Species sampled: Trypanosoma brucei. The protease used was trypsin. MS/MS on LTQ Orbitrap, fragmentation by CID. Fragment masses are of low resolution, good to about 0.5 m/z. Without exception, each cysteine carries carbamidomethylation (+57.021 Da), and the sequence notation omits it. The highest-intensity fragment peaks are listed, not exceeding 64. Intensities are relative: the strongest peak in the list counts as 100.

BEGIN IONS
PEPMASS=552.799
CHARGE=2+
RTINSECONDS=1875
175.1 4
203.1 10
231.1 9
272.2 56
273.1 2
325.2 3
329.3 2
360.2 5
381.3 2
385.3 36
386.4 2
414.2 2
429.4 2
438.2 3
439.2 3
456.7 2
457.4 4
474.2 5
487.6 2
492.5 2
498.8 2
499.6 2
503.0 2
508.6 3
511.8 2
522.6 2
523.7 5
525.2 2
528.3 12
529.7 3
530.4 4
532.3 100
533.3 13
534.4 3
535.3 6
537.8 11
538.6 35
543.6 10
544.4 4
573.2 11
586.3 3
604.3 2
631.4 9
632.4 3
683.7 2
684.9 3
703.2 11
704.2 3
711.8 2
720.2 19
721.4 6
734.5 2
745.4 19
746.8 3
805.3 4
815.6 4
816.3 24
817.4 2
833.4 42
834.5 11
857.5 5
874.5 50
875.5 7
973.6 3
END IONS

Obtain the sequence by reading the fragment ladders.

For precursor m/z 552.799 and charge 2+: neutral mass 1103.583 Da.

Beginning at water plus a proton (19.018), read the y ions from the C-terminus:
y1 175.1: +156.1 = R
y2 272.2: +97.1 = P
y3 385.3: +113.1 = L/I
y4 532.3: +147.0 = F
y5 631.4: +99.1 = V
y6 745.4: +114.0 = N
y7 874.5: +129.1 = E
y8 973.6: +99.1 = V
From the last y ion up to MH+: 131.0 = M

b-ion series, N-terminus onward, starting at 1.007 (a proton):
b2 231.1: +230.1 = a gap that fits D + D, or E + T, or M + V (order open)
b3 360.2: +129.1 = E
b4 474.2: +114.0 = N
b5 573.2: +99.0 = V
b6 720.2: +147.0 = F
b7 833.4: +113.2 = L/I
Interval from the last b ion to the full peptide (MH+ less H2O): 253.2 = a gap that fits P + R (order open)

The peptide assignment is MVENVFIPR, for which the calculated mass is 1103.580 Da. Telling L from I takes more than these masses.

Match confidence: 0.99
Ion assignments:
175.1: y1
203.1: a2
231.1: b2
272.2: y2
360.2: b3
385.3: y3
386.4: y3 isotope
474.2: b4
532.3: y4
533.3: y4 isotope
543.6: precursor-H2O²⁺
573.2: b5
631.4: y5
632.4: y5 isotope
703.2: b6-NH3
704.2: b6-NH3 isotope
720.2: b6
721.4: b6 isotope
745.4: y6
816.3: b7-NH3
817.4: b7-NH3 isotope
833.4: b7
834.5: b7 isotope
857.5: y7-NH3
874.5: y7
875.5: y7 isotope
973.6: y8